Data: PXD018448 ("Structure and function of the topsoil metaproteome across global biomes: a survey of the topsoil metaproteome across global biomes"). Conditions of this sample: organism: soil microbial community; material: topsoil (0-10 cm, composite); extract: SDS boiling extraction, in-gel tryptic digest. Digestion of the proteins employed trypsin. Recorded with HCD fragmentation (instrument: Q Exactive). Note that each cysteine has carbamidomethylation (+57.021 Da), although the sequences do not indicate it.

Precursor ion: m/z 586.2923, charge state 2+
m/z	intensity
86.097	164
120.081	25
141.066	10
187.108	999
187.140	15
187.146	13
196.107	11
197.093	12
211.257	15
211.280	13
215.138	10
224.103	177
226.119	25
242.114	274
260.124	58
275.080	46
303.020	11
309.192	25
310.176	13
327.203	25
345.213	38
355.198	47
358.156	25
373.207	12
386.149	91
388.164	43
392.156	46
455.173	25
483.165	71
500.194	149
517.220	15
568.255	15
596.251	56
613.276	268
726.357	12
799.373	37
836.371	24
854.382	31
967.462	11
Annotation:
86.097 imm(L/I)
141.066 b2-H2O
187.108 y2
187.146 int. TL-CO
215.138 int. TL
226.119 int. PGA
242.114 b3-H2O
260.124 b3
275.080 int. CN
345.213 a4
355.198 b4-H2O
373.207 b4
386.149 int. PGAC
388.164 int. CNI
500.194 int. PGACN
613.276 int. PGACNI
799.373 y8
854.382 b9-H2O
967.462 b10-H2O
Best match: GTTLPGACNIPA
Match confidence: 70%
Other contenders: other (30%)
Measured neutral mass: 1170.570 Da